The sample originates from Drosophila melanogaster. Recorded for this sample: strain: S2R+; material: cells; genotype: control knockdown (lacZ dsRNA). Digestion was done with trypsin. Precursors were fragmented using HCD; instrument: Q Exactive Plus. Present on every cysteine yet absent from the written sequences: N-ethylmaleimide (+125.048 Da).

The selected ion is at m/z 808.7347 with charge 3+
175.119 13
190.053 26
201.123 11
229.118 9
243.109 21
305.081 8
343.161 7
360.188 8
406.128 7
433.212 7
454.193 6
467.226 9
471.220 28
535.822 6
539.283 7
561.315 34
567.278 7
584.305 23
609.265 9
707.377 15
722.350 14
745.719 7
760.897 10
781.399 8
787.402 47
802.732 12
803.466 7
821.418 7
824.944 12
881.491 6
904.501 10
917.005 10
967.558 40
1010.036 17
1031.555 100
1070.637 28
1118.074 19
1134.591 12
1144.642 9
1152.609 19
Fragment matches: 175.119 = y1+ | 561.315 = y5+ | 904.501 = y8+ | 1134.591 = y10+ | 760.897 = y13++ | 824.944 = y14++ | 881.491 = y15++ | 917.005 = y16++ | 1010.036 = y18++ | 707.377 = y19+++ | 1118.074 = y20++ | 745.719 = y20+++ | 190.053 = b1+ | 305.081 = b2+ | 406.128 = b3+ | 787.402 = precursor-CH4SO+++ | 802.732 = precursor-H2O+++
Match: (+42.01)-M(+15.99)DTGEALKSWLTETNKPFAAR
Match probability: 99%
PTMs: acetylation on the N-terminus and oxidation on M1
Monoisotopic mass: 2423.1791 Da
Precursor error: +1.3 ppm
Matched intensity: 41%
Backbone bonds with an ion: 11 of 20
Probably mixed in: DLNQLPLVLSEAM(+15.99)R, charge 2, m/z 807.93; its peaks: 229.118 = b2+ | 343.161 = b3+ | 471.220 = b4+ | 584.305 = b5+ | 609.265 = y5+ | 722.350 = y6+ | 821.418 = y7+ | 1031.555 = y9+ | 1144.642 = y10+